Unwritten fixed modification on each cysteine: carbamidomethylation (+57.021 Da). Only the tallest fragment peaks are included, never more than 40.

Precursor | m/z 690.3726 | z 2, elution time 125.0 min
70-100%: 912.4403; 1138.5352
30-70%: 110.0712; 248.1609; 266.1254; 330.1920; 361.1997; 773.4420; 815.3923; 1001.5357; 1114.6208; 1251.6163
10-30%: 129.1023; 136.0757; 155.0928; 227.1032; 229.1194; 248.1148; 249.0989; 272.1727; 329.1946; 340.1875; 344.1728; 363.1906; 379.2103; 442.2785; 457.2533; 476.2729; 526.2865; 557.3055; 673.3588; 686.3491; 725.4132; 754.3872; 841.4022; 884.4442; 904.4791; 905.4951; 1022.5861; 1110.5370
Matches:
1. HQLPMPSILDTK (99%)
Mods: none; Molecular formula: C61H102N16O18S; Monoisotopic mass: 1378.7279 Da; Precursor mass error: +2.0 ppm; Bonds covered: 6 of 11; Source protein: Valine--tRNA ligase (valS, P9WFS9); Protein positions: 298-309; Species: Mycobacterium tuberculosis; Order not fixed by the main ion series: H1-Q2, P4-M5, P6-I8, T11-K12
Fragment assignments: 266.13 b(2), 1001.54 y(9), 361.20 b(3)-H2O, 773.44 y(7), 110.07 imm H, 1114.62 y(10), 248.16 y(2), 249.10 b(2)-NH3, 379.21 b(3), 526.29 internal PSILD, 129.10 y(1)-H2O, 686.35 b(6)-H2O, 344.17 b(6)-NH3++, 476.27 y(4), 904.48 b(8), 248.11 b(2)-H2O, 363.19 y(3), 229.12 internal LD

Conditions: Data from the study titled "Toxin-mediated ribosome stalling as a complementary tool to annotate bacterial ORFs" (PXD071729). Sample source (organism): Mycobacterium tuberculosis H37Rv. The digesting enzyme was trypsin. Acquired on Orbitrap Eclipse.